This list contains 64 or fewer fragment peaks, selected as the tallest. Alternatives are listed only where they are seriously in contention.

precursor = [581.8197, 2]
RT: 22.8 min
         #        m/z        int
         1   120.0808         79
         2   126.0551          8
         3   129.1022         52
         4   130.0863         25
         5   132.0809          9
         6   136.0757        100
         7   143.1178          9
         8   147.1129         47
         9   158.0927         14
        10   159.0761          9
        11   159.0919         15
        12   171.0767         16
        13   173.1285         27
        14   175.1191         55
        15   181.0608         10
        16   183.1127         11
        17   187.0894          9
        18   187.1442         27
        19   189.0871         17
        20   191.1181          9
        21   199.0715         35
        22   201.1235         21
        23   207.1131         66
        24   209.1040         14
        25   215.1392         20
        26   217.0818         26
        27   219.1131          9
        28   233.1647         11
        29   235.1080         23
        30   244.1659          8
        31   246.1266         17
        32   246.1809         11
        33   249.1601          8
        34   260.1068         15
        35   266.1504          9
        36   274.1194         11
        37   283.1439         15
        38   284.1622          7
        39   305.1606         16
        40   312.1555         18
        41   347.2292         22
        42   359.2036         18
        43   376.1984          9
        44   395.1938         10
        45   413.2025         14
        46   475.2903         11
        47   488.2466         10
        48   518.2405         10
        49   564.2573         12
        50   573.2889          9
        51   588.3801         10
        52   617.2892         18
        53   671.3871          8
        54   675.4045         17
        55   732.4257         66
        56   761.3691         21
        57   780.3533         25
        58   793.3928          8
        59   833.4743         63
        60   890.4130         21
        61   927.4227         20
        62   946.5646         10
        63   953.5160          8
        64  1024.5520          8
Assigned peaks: 129.1022 [y1-H2O] | 130.0863 [y1-NH3] | 147.1129 [y1] | 189.0871 [a2] | 199.0715 [b2-H2O] | 217.0818 [b2] | 246.1809 [y2] | 312.1555 [b3-H2O] | 347.2292 [y3] | 413.2025 [b4-H2O] | 475.2903 [y4] | 675.4045 [y6] | 732.4257 [y7] | 833.4743 [y8] | 946.5646 [y9]
Peptide matches:
#1 ESLTGSLQTVK | very high
Matched intensity: 32% | Bonds covered: 8 of 10 | Observed mass: 1161.625 Da | Order not fixed by the main ion series: E1-S2, S6-L7

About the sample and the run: Proteolysis: trypsin. Acquisition: HCD on Q Exactive HF.